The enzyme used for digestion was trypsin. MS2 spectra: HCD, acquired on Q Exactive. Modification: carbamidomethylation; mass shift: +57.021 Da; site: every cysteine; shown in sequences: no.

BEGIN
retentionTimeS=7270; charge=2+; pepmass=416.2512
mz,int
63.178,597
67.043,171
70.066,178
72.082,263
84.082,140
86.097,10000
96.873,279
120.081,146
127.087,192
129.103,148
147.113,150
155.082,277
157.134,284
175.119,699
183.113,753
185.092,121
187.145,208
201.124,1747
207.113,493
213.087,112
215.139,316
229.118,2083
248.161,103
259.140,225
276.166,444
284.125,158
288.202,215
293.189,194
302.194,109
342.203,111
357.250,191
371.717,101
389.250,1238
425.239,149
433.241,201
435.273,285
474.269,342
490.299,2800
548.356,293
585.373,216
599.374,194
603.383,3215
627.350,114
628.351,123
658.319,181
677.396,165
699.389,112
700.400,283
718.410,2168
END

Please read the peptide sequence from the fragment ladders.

For precursor m/z 416.2512 and charge 2+: neutral mass 830.488 Da.

Starting from water plus a proton (19.018), the y series reads from the C-terminus:
y1 175.119: +156.101 = R
y2 276.166: +101.047 = T
y3 389.250: +113.084 = L/I
y4 490.299: +101.049 = T
y5 603.383: +113.084 = L/I
y6 718.410: +115.027 = D
Gap between the last y ion and the whole peptide (MH+): 113.09 = L/I

b series (read from the N-terminus; start 1.007, a proton):
b2 229.118: +228.111 = a gap that could be D + L/I, or E + V, or M + P
b3 342.203: +113.085 = L/I

The matched peptide is LDLTLTR, calculated mass 830.486 Da. Telling L from I takes more than these masses.

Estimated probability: 0.99
Peak annotations:
y1 175.119
y2 276.166
y3 389.250
y4 490.299
y5 603.383
y5^2 302.194
y6 718.410
b2 229.118
b3 342.203
y2-NH3 259.140
y5-H2O 585.373
y5-H2O^2 293.189
y6-H2O 700.400
b4-H2O 425.239
a2 201.124
internal-LT-CO 187.145
internal-LT 215.139
immonium L/I 86.097